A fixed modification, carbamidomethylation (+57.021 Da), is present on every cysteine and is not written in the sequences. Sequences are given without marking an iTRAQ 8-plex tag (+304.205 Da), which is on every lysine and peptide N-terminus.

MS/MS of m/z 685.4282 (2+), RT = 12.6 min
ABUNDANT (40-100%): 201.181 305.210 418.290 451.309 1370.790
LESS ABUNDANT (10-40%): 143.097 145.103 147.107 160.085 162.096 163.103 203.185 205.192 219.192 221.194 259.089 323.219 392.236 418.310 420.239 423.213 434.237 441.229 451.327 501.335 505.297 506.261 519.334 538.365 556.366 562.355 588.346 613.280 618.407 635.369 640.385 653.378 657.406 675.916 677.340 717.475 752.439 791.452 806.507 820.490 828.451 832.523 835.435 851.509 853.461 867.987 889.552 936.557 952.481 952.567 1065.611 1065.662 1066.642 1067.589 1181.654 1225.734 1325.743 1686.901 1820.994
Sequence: ITVVDSK (99%)
Precursor mass error: -1.4 ppm
Explained intensity: 23%
Cleavages seen: 6 of 6
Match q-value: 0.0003
Observed mass: 1368.842 Da
Fragment ions: 305.210 = whole tag | 418.290 = b_1 | 653.378 = y_3 | 952.567 = y_6 | 451.327 = y_1 | 519.334 = b_2 | 717.475 = b_4 | 618.407 = b_3 | 851.509 = y_5 | 832.523 = b_5 | 635.369 = y_3-H2O | 752.439 = y_4 | 501.335 = b_2-H2O

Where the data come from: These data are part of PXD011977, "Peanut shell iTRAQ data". Sample origin: Arachis hypogaea. Sample conditions: run type: fraction series; material: shell; extract: high-pH reversed-phase peptide fraction; itraq channels: mixed treatment conditions. Peptides were produced with trypsin as the protease. The instrument in this experiment was TripleTOF 5600.